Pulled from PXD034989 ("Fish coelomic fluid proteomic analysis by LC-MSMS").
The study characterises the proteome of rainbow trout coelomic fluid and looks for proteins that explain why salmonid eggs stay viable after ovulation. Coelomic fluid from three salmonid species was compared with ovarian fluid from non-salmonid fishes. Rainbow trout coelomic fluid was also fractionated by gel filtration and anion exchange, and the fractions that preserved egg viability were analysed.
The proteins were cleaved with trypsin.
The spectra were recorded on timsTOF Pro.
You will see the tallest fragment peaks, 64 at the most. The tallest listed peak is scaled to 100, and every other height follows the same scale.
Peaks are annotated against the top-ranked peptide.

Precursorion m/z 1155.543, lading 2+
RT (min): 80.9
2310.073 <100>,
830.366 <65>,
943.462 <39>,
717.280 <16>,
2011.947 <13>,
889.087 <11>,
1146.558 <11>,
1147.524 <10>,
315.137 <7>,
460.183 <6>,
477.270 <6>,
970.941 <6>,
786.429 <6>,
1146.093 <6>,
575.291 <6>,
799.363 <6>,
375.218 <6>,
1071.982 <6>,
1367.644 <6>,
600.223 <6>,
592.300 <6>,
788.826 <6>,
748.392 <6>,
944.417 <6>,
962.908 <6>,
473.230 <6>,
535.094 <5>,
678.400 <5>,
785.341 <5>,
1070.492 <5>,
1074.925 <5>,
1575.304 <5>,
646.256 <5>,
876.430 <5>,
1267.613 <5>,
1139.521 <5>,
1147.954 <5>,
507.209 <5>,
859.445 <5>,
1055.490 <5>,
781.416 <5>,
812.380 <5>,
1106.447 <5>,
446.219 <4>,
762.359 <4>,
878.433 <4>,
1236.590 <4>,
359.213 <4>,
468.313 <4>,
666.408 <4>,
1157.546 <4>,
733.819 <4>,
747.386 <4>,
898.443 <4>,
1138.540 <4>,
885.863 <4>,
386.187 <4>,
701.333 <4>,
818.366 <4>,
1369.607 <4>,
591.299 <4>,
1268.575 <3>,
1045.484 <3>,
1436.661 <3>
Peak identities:
* 375.218 = y3
* 460.183 = b4
* 591.299 = y5
* 646.256 = b6
* 717.280 = b7
* 747.386 = y7
* 830.366 = b8
* 876.430 = y8
* 943.462 = b9
* 1070.492 = y19++
* 1138.540 = y10
* 1146.558 = prec-H2O++
* 1367.644 = y12
* 2310.073 = prec
Candidate sequences:
- AVEC(+57.02)ADALITQDFEGVDTLDK - secure
Mods: carbamidomethylation on C4; Monoisotopic mass: 2309.0733 Da; Bond coverage: 11 of 20; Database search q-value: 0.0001; Order not fixed by the main ion series: A1-V2, E3-C4, A5-D6, T10-Q11, D12-F13, G15-V16, D17-T18, L19-K21